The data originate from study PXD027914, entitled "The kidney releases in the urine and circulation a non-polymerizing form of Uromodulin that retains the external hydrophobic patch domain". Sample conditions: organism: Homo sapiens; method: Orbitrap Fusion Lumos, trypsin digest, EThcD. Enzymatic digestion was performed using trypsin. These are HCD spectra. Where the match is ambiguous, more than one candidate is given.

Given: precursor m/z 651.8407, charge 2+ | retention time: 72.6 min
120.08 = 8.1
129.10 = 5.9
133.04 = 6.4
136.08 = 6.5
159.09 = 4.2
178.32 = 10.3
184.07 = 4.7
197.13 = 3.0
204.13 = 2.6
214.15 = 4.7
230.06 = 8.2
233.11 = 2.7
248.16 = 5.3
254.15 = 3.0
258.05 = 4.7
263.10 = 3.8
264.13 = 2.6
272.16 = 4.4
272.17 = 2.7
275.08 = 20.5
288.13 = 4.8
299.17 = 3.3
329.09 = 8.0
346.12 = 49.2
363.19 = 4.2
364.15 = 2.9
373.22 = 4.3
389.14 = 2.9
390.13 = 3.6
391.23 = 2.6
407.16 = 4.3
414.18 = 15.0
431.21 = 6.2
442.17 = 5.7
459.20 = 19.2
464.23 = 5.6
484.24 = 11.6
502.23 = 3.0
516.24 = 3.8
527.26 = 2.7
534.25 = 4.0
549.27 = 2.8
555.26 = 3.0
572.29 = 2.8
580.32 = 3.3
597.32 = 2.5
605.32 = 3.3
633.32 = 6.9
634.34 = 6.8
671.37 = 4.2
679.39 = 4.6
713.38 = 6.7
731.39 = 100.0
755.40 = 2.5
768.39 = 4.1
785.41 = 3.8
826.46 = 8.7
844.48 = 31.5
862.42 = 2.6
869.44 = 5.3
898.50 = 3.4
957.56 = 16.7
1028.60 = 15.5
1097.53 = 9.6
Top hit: C(+57.02)NALLPGLTDTK 99%
Modified residues: carbamidomethylation on C1 | Mass error: +1.5 ppm | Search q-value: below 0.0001 | Precursor neutral mass: 1301.667 Da | Order not shown by the fragments: C1-N2, G7-L8, T11-K12
Identified fragments: 248.16 [y2], 363.19 [y3], 464.23 [y4], 634.34 [y6], 731.39 [y7], 844.48 [y8], 957.56 [y9], 1028.60 [y10], 275.08 [b2], 346.12 [b3], 459.20 [b4], 572.29 [b5], 129.10 [y1-H2O], 713.38 [y7-H2O], 826.46 [y8-H2O], 258.05 [b2-NH3], 329.09 [b3-NH3], 442.17 [b4-NH3], 555.26 [b5-NH3], 133.04 [a1], 431.21 [a4], 254.15 [int(GLT-H2O)], 272.16 [int(GLT)], 299.17 [int(NAL)], 484.24 [int(PGLTD)]